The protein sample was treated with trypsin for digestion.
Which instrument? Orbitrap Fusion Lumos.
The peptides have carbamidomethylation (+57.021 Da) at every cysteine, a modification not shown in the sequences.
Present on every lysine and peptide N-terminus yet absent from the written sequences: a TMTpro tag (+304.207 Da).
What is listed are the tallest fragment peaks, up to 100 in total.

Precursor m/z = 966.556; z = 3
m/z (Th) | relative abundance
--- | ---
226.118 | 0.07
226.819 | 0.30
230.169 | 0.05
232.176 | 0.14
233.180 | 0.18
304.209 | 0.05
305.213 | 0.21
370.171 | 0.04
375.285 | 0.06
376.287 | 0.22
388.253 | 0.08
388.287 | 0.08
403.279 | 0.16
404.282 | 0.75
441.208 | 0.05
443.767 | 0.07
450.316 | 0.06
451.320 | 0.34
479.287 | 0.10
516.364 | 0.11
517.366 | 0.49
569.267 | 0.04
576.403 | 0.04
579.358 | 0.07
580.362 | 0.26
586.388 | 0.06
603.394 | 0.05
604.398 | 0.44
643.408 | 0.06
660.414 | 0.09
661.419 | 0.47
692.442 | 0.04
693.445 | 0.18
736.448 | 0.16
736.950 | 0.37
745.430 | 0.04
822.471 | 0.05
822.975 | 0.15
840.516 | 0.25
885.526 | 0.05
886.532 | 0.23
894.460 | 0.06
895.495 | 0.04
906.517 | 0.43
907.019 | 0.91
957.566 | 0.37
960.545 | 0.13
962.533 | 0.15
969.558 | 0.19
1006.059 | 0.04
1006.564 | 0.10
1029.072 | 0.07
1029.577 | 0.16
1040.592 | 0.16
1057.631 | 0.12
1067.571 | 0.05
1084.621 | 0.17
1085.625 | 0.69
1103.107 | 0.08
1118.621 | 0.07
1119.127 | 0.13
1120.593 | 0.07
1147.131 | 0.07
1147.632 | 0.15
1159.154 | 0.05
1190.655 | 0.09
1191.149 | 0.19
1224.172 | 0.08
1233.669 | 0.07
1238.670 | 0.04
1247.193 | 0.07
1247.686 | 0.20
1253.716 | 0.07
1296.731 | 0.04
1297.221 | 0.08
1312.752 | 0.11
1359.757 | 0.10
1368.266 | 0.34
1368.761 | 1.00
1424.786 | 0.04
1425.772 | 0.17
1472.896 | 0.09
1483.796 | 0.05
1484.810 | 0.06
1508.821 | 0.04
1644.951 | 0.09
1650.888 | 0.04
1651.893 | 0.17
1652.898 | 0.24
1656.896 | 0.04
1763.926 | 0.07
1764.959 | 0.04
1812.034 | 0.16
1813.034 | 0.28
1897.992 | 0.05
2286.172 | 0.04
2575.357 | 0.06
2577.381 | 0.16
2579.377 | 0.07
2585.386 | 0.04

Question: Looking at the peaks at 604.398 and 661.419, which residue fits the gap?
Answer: With a residue mass of 57.021, glycine (G) matches the gap of 57.021.

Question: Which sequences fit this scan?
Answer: {"VLSGPQAQPAGDKAEFIEK": "99%"}

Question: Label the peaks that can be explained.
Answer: 451.320 -> y1; 580.362 -> y2; 693.445 -> y3; 840.516 -> y4; 969.558 -> y5; 1040.592 -> y6; 1472.896 -> y7; 736.950 -> y7^2; 1644.951 -> y9; 822.975 -> y9^2; 1813.034 -> y11; 907.019 -> y11^2; 1006.564 -> y13^2; 1119.127 -> y15^2; 1147.632 -> y16^2; 1191.149 -> y17^2; 1247.686 -> y18^2; 404.282 -> b1; 517.366 -> b2; 604.398 -> b3; 661.419 -> b4; 886.532 -> b6; 957.566 -> b7; 1085.625 -> b8; 1253.716 -> b10; 1425.772 -> b12; 1029.577 -> b15^2; 1103.107 -> b16^2; 1224.172 -> b18^2; 962.533 -> y12-NH3^2; 586.388 -> b3-H2O; 643.408 -> b4-H2O; 376.287 -> a1; 576.403 -> a3; 1057.631 -> a8; 960.545 -> precursor-H2O^3; 226.118 -> internal PQ; 370.171 -> internal SGPQ; 305.213 -> cleaved tag

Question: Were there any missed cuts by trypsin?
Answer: It contains 1, located after K13.

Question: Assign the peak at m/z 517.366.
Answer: At m/z 517.366: b2, corresponding to the first 2 residues (VL), charge 1+.

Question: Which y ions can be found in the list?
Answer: y1, y2, y3, y4, y5, y6, y7, y9, y11, y13, y15, y16, y17 and y18.